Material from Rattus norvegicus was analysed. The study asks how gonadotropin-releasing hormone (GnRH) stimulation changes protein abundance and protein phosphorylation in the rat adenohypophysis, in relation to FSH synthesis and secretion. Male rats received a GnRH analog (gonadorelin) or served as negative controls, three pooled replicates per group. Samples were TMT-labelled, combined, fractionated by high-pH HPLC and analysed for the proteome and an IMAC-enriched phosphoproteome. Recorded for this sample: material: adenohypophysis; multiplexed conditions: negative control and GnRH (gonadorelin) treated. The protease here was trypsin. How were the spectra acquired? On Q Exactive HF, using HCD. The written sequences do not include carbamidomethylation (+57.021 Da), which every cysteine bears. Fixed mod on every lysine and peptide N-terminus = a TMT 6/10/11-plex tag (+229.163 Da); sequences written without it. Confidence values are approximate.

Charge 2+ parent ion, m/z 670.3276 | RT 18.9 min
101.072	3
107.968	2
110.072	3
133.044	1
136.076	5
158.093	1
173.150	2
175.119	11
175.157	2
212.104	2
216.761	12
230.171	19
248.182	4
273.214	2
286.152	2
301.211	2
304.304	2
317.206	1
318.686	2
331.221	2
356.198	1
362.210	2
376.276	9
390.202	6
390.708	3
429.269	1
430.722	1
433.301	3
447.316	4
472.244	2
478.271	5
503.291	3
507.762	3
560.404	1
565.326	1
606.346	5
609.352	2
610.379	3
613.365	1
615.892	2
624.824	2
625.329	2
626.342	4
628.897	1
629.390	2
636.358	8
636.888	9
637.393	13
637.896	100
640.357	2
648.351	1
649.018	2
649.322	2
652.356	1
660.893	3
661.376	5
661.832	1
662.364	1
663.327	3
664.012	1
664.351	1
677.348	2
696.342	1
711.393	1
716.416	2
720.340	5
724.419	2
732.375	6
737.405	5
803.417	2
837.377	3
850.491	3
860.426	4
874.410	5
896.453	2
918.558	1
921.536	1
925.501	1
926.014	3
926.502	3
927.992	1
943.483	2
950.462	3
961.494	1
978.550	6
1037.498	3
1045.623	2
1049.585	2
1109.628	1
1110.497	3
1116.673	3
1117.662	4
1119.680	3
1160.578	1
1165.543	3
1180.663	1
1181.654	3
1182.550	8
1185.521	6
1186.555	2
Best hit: CICGPGYQR
Confidence: 70%
Competing matches: none
Observed mass: 1338.641 Da
Identified fragments: [(101.07, "imm Q"), (133.04, "imm C(cam)"), (136.08, "imm Y"), (158.09, "y1-NH3"), (175.12, "y1"), (230.17, "whole tag"), (286.15, "y2-NH3"), (362.21, "a1"), (390.20, "b1"), (503.29, "b2"), (661.83, "precursor-NH3^2"), (663.33, "b3"), (677.35, "y6"), (720.34, "b4"), (837.38, "y7"), (874.41, "b6"), (950.46, "y8"), (1037.50, "b7"), (1165.54, "b8")]